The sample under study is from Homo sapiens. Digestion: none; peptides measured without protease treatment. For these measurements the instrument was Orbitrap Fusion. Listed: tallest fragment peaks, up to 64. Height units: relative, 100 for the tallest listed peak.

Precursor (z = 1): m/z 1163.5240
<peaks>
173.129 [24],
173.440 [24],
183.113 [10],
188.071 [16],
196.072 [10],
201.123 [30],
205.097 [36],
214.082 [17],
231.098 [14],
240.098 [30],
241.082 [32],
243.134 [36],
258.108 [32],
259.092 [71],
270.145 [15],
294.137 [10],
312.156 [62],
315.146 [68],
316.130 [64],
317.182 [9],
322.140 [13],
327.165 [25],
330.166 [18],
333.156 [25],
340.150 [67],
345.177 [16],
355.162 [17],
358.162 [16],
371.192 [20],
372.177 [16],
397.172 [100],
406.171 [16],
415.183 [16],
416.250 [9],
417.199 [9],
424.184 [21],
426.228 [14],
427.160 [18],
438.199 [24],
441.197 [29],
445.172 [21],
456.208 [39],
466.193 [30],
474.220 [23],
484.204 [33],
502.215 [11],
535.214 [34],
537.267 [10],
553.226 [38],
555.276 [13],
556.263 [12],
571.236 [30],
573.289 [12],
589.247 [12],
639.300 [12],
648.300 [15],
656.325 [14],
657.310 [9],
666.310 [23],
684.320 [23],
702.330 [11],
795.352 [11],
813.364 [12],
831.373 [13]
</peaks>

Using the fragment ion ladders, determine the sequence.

The precursor has m/z 1163.5240 and charge 1+, which gives a neutral mass of 1162.517 Da.

b ions: N-terminus first, starting mass one proton (1.007):
b2 259.092: +258.085 = perhaps E + E
b3 358.162: +99.070 = V
b4 415.183: +57.021 = G
b5 502.215: +87.032 = S
b6 589.247: +87.032 = S
b7 702.330: +113.083 = L/I
b8 831.373: +129.043 = E
What is left from the last b ion to MH+ less water: 314.14 = a gap (could be Q + W, in either order)

Together the steps give [258.085 Da]VGSSLE[314.14 Da], with each open stretch written as its mass. I and L are not distinguished.

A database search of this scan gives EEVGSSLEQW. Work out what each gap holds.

Gap 258.085 -> EE (258.085)
Gap 314.14 -> QW (314.138)
Whole peptide: calculated 1162.514 Da, measured 1162.517.

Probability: 99%
Peak annotations:
m/z 205.097: y1+
m/z 231.098: a2+
m/z 259.092: b2+
m/z 315.146: y2-H2O+
m/z 330.166: a3+
m/z 333.156: y2+
m/z 345.177: internal GSSL
m/z 358.162: b3+
m/z 371.192: internal LEQ
m/z 415.183: b4+
m/z 417.199: internal SSLE
m/z 474.220: a5+
m/z 484.204: b5-H2O+
m/z 502.215: b5+
m/z 571.236: b6-H2O+
m/z 589.247: b6+
m/z 684.320: b7-H2O+
m/z 702.330: b7+
m/z 813.364: b8-H2O+
m/z 831.373: b8+